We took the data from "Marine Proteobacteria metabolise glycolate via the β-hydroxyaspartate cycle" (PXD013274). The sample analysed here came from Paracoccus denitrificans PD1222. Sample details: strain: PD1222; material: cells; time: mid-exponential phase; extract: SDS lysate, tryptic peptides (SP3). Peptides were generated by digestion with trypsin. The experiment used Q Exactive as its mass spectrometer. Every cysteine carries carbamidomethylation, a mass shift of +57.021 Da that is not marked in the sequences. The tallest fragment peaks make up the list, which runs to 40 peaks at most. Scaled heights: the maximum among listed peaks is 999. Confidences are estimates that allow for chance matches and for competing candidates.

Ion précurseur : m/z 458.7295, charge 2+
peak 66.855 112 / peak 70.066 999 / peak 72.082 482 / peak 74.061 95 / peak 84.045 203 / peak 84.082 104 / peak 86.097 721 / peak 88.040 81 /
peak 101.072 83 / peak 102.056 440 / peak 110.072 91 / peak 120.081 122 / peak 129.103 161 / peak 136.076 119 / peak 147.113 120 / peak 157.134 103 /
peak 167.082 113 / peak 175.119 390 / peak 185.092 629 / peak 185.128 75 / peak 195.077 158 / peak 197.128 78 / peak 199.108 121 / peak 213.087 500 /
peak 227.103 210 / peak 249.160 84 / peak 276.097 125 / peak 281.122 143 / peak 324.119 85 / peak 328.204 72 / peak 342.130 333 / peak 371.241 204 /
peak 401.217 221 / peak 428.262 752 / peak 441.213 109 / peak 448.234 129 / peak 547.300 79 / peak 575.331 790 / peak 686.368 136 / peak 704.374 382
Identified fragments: 175.119 [y1 +R], 371.241 [y3 +PV], 428.262 [y4 +G], 575.331 [y5 +F], 704.374 [y6 +E], 401.217 [y7++ +P], 213.087 [b2 +DP], 342.130 [b3 +E], 686.368 [y6-H2O], 195.077 [b2-H2O], 324.119 [b3-H2O], 88.040 [a1], 185.092 [a2], 197.128 [int PV], 199.108 [int PE-CO], 227.103 [int PE], 70.066 [imm P], 72.082 [imm V], 84.045 [imm E-H2O], 102.056 [imm E], 120.081 [imm F]
Proposed peptides:
1. DPEFGPVR (confident)
Calculated mass: 915.4450 Da
Error: -0.6 ppm
Share of listed intensity explained: 73%
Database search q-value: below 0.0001
Protein: Antifreeze protein, type I (Pden_2948, A1B688)
Residues: 118-125
Taxon: Paracoccus denitrificans